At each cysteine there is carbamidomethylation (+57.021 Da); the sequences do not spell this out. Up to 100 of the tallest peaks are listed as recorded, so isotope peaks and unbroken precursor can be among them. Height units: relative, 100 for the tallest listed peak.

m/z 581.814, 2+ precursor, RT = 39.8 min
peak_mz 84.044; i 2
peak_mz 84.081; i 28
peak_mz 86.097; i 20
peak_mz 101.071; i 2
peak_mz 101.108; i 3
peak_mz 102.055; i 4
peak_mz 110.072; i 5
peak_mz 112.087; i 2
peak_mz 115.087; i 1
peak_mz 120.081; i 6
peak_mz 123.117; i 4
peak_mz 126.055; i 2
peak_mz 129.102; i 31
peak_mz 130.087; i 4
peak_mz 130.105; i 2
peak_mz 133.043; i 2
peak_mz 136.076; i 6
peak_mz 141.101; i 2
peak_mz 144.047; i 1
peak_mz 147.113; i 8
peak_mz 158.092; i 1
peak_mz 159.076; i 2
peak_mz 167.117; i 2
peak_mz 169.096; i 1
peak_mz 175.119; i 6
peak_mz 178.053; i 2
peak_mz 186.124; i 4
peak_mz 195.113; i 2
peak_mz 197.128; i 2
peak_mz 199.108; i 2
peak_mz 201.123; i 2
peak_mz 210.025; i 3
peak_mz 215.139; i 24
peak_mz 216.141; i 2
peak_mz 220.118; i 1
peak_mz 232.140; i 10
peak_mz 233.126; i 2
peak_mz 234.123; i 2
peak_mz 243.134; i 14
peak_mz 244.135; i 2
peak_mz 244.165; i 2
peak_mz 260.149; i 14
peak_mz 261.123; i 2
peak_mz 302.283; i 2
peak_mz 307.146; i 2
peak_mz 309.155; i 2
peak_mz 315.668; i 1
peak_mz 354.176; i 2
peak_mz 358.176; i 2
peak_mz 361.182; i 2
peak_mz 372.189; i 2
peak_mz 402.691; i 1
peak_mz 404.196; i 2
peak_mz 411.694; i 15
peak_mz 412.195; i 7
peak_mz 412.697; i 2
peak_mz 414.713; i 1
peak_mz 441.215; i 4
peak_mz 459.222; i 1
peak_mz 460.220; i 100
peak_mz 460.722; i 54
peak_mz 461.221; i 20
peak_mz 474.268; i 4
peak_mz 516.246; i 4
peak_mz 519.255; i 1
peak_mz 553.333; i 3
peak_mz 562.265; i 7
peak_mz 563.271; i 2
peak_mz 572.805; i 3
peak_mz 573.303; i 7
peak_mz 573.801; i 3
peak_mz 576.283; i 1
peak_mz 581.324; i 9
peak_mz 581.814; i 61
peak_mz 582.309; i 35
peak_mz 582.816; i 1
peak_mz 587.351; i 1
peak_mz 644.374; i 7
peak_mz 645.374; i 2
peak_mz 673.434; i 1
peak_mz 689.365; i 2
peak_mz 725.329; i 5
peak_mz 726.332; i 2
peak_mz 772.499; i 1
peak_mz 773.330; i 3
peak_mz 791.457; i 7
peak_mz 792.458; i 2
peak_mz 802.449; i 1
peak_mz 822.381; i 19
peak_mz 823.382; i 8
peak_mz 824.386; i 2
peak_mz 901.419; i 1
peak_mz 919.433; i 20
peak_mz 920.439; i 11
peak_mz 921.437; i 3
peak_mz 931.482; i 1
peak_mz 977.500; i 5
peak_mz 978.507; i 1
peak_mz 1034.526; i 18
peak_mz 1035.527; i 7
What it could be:
#1 KGGEFGIIEGR (confidence 99%)
Mods: none
Formula: C51H83N15O16
Monoisotopic mass: 1161.6142 Da
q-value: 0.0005
Termini: one end was not made by the enzyme
Peak identities:
84.044,imm. E-H2O
84.081,imm. K-NH3
86.097,imm. L/I
101.108,a1
102.055,imm. E
112.087,imm. R-NH3
120.081,imm. F
158.092,y1-NH3
169.096,b2-NH3
175.119,y1
186.124,b2
232.140,y2
354.176,b4-H2O
361.182,y3
372.189,b4
474.268,y4
519.255,b5
572.805,precursor-H2O²⁺
573.303,precursor-NH3²⁺
573.801,precursor-NH3²⁺ isotope
576.283,b6
581.814,precursor²⁺
587.351,y5
644.374,y6
645.374,y6 isotope
689.365,b7
802.449,b8
931.482,b9
977.500,y9
978.507,y9 isotope
1034.526,y10
1035.527,y10 isotope

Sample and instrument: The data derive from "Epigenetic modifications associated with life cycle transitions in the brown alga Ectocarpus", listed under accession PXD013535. Organism: Ectocarpus siliculosus. Sample conditions: strain: Ec32; material: histones from isolated nuclei; extract: acid-extracted histones, SDS-PAGE gel band, protease digest. Protein digestion was performed with trypsin. Note that the data were acquired on Q Exactive HF-X with HCD fragmentation.